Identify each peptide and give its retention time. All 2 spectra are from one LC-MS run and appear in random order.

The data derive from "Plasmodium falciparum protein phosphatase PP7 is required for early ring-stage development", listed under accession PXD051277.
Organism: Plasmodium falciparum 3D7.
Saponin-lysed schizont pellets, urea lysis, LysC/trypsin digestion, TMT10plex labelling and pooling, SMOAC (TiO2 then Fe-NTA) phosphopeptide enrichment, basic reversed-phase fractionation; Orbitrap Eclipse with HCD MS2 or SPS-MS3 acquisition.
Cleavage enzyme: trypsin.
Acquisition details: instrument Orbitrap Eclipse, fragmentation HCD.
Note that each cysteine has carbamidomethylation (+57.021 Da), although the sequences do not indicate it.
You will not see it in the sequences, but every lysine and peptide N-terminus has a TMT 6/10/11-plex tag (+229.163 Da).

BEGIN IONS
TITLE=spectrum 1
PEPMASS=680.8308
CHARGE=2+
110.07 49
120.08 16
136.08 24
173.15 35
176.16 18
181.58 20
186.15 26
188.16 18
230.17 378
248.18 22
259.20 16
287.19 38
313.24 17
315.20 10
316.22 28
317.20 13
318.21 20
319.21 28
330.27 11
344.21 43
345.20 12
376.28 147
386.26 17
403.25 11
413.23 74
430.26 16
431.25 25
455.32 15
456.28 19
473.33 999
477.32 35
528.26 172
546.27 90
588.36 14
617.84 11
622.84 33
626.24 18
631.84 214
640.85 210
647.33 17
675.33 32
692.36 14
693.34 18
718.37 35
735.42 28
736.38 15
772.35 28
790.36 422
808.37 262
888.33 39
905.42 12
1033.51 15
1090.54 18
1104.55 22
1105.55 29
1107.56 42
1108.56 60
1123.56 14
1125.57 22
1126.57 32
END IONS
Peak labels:
* 120.08 = immonium F
* 230.17 = intact tag
* 259.20 = a1
* 287.19 = b1
* 316.22 = a2
* 344.21 = b2
* 376.28 = y1
* 413.23 = b3-H3PO4
* 455.32 = y2-H2O
* 473.33 = y2
* 528.26 = b4-H3PO4
* 588.36 = y3
* 626.24 = b4
* 631.84 = prec-H3PO4++
* 675.33 = b5-H3PO4
* 735.42 = y4
* 790.36 = b6-H3PO4
* 888.33 = b6
Peptide: GGS(ph)DFDPK
Conf.: 99%
Other contenders: none
tR = 57.7 min

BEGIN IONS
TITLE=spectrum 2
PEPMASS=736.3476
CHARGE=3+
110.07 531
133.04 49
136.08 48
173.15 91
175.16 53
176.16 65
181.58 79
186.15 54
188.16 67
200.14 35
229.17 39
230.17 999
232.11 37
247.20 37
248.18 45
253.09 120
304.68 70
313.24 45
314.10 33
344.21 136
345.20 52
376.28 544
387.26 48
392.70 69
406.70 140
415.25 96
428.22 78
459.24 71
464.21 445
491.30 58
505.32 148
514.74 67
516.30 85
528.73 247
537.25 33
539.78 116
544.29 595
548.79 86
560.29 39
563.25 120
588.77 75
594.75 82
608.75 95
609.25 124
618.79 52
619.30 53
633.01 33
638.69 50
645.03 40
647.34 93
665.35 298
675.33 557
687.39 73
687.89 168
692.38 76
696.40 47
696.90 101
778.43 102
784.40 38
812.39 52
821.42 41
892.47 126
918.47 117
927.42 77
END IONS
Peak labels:
* 110.07 = immonium H
* 133.04 = immonium C(cam)
* 230.17 = intact tag
* 253.09 = internal-HD
* 344.21 = b1
* 376.28 = y1
* 387.26 = a2
* 406.70 = b5++
* 415.25 = b2
* 464.21 = b6++
* 505.32 = y2
* 516.30 = a3
* 528.73 = b7++
* 544.29 = b3
* 608.75 = b8++
* 609.25 = b8++ isotope
* 647.34 = y3-H2O
* 665.35 = y3
* 675.33 = b4
* 778.43 = y4
* 784.40 = a5
* 812.39 = b5
* 892.47 = y5
* 927.42 = b6
Peptide: NAEMHDECVNICEK
Conf.: 99%
Other contenders: none
tR = 52.7 min